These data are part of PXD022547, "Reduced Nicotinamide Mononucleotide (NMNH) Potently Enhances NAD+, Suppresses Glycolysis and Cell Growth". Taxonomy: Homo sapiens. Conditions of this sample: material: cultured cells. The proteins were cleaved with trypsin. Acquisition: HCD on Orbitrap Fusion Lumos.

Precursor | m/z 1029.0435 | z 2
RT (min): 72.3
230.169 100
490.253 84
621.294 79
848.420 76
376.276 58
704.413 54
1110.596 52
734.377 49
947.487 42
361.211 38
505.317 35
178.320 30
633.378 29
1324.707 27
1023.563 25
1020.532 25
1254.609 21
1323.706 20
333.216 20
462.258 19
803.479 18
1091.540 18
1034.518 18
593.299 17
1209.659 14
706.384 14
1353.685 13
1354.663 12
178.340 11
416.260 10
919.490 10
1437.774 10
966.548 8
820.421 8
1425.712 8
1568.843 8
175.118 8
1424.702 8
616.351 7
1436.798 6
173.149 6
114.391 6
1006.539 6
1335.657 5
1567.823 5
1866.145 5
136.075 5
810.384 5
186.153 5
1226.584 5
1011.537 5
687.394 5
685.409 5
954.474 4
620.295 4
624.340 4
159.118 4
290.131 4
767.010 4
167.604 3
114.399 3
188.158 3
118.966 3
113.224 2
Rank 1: (tmt)-MEMINVSGYVAQEK(tmt) (99%)
Modified residues: a TMT 6/10/11-plex tag on the N-terminus and a TMT 6/10/11-plex tag on K14
Cleavages seen: 13 of 13
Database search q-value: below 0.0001
Protein's organism: Homo sapiens
Ions assigned: 376.276 [y1+] | 505.317 [y2+] | 633.378 [y3+] | 704.413 [y4+] | 803.479 [y5+] | 966.548 [y6+] | 1023.563 [y7+] | 1110.596 [y8+] | 1209.659 [y9+] | 1323.706 [y10+] | 1436.798 [y11+] | 1567.823 [y12+] | 361.211 [b1+] | 490.253 [b2+] | 621.294 [b3+] | 734.377 [b4+] | 848.420 [b5+] | 947.487 [b6+] | 1034.518 [b7+] | 1091.540 [b8+] | 1254.609 [b9+] | 1353.685 [b10+] | 1424.702 [b11+] | 616.351 [y3-NH3+] | 687.394 [y4-NH3+] | 1006.539 [y7-NH3+] | 1335.657 [b10-H2O+] | 333.216 [a1+] | 462.258 [a2+] | 593.299 [a3+] | 706.384 [a4+] | 820.421 [a5+] | 919.490 [a6+] | 1020.532 [prec-NH3++] | 136.075 [Y immonium] | 230.169 [tag ion] | 1324.707 [y10+ isotope] | 1425.712 [b11+ isotope]